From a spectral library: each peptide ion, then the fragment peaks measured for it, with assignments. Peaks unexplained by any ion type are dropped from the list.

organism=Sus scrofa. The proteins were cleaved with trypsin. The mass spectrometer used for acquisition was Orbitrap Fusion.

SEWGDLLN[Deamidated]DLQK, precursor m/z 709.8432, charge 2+
picco 129.102 int. 903 <y1-H2O+>
picco 130.086 int. 1104 <y1-NH3+>
picco 147.113 int. 1829 <y1+>
picco 159.092 int. 9043 <imm(W)>
picco 189.087 int. 3137 <a2+>
picco 217.082 int. 3186 <b2+>
picco 275.174 int. 822 <y2+>
picco 359.137 int. 2847 <WGD internal>
picco 388.255 int. 2096 <y3+>
picco 460.182 int. 1204 <b4+>
picco 503.284 int. 1913 <y4+>
picco 593.295 int. 2325 <y10-NH3++>
picco 601.806 int. 2097 <y10++>
picco 618.310 int. 9321 <y5+>
picco 670.286 int. 907 <b6-H2O+>
picco 731.395 int. 6562 <y6+>
picco 844.479 int. 4109 <y7+>
picco 959.506 int. 3577 <y8+>
picco 1016.525 int. 10000 <y9+>
picco 1202.608 int. 3635 <y10+>
Match confidence: 99%